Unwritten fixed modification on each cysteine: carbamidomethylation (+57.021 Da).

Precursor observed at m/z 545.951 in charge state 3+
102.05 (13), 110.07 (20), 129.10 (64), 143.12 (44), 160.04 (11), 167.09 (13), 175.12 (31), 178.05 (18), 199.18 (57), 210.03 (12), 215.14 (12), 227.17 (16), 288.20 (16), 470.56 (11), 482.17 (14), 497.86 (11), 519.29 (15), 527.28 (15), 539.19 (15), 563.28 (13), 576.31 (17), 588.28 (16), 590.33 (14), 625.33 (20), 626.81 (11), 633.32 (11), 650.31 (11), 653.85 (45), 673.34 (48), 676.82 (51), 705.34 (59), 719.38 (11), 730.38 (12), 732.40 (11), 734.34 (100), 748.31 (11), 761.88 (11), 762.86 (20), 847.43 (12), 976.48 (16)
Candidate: LLSAM(ox)KEDAAASKER
ID confidence: 0.99
Modifications: oxidation on M5
Calculated mass: 1634.8298 Da
Source protein: Kinectin (Ktn1, Q61595)
Precursor neutral mass: 1634.831 Da
What each peak is:
* 102.05 = Imm-E
* 175.12 = y1
* 199.18 = a2
* 227.17 = b2
* 470.56 = y13+++
* 519.29 = y4
* 590.33 = y5
* 673.34 = y13-CH4SO++
* 705.34 = y13++
* 732.40 = y7
* 761.88 = y14++
* 847.43 = y8
* 976.48 = y9

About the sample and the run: The sample comes from Mus musculus. Digested with trypsin. Acquisition: HCD on Orbitrap Eclipse.